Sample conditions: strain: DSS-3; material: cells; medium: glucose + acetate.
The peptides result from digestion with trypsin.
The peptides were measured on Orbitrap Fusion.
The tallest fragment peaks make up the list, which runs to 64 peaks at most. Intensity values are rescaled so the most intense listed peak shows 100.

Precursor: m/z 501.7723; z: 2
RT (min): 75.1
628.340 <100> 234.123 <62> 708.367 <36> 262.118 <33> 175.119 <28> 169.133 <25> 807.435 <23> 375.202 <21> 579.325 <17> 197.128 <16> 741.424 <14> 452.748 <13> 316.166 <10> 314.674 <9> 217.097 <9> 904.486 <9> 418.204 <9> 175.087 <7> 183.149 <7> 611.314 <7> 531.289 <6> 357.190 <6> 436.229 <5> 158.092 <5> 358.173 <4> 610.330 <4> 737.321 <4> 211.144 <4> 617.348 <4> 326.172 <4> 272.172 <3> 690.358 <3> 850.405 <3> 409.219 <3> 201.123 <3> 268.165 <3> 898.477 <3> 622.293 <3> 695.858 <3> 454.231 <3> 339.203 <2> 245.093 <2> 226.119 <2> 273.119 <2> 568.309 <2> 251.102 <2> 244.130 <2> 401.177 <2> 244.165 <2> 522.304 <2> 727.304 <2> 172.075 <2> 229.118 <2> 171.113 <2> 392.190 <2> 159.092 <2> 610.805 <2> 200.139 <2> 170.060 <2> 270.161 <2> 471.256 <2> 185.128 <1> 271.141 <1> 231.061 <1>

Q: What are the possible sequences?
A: NFIPLGADR
Confidence in the match: very strong, 99%
Could also be: none found

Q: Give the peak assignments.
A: 158.092 = y1-NH3; 171.113 = internal LG; 175.119 = y1; 183.149 = internal IP-CO; 211.144 = internal IP; 234.123 = a2; 245.093 = b2-NH3; 262.118 = b2; 268.165 = internal PLG; 273.119 = y2-NH3; 314.674 = y6++; 339.203 = internal PLGA; 357.190 = b3-H2O; 358.173 = b3-NH3; 375.202 = b3; 401.177 = y4-NH3; 418.204 = y4; 454.231 = internal PLGAD; 531.289 = y5; 568.309 = b5-NH3; 610.330 = y6-H2O; 611.314 = y6-NH3; 628.340 = y6; 741.424 = y7
Probable co-eluting peptide: VPVEGISFR (2+), giving 197.128 = b2; 409.219 = y3; 522.304 = y4; 579.325 = y5; 708.367 = y6; 807.435 = y7; 904.486 = y8